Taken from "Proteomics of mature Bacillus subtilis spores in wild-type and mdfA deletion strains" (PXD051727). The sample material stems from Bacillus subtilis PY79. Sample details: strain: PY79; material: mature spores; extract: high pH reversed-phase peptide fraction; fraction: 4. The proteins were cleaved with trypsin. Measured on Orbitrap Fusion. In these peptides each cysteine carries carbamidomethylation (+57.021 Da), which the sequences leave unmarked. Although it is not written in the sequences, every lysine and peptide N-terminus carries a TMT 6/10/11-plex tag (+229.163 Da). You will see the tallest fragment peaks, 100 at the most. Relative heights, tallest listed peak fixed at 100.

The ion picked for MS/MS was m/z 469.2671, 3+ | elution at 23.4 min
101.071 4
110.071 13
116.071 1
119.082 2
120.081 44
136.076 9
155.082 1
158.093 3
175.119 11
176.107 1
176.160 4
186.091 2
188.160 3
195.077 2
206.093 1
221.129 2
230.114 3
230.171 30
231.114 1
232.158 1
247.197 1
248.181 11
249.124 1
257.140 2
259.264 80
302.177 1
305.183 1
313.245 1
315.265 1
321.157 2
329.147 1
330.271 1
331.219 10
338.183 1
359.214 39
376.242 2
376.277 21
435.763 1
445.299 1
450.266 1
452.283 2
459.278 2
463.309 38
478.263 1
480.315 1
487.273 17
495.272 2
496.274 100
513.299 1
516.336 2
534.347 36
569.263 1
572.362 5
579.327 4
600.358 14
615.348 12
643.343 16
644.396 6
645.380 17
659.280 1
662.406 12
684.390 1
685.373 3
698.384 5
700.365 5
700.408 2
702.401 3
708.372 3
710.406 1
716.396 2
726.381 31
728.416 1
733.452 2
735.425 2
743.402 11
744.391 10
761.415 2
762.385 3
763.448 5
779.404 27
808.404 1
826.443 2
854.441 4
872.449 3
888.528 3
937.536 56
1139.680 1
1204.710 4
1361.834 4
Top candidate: EHFTQASK - 0.99
Modifications: only the fixed ones; Theoretical neutral mass: 1404.7767 Da; Matched intensity: 58%; Bond coverage: 7 of 7; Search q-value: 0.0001; Source protein: Probable superoxide dismutase [Fe] (sodF, O35023)
Peak annotations: 376.277 is y1, 463.309 is y2, 232.158 is y2 2+, 534.347 is y3, 662.406 is y4, 763.448 is y5, 359.214 is b1, 496.274 is b2, 643.343 is b3, 744.391 is b4, 872.449 is b5, 445.299 is y2-H2O, 516.336 is y3-H2O, 644.396 is y4-H2O, 645.380 is y4-NH3, 478.263 is b2-H2O, 726.381 is b4-H2O, 854.441 is b5-H2O, 331.219 is a1, 615.348 is a3, 716.396 is a4, 221.129 is internal FT-CO, 230.114 is internal TQ, 231.114 is internal FT-H2O, 249.124 is internal FT, 101.071 is imm. Q, 110.071 is imm. H, 120.081 is imm. F, 230.171 is whole tag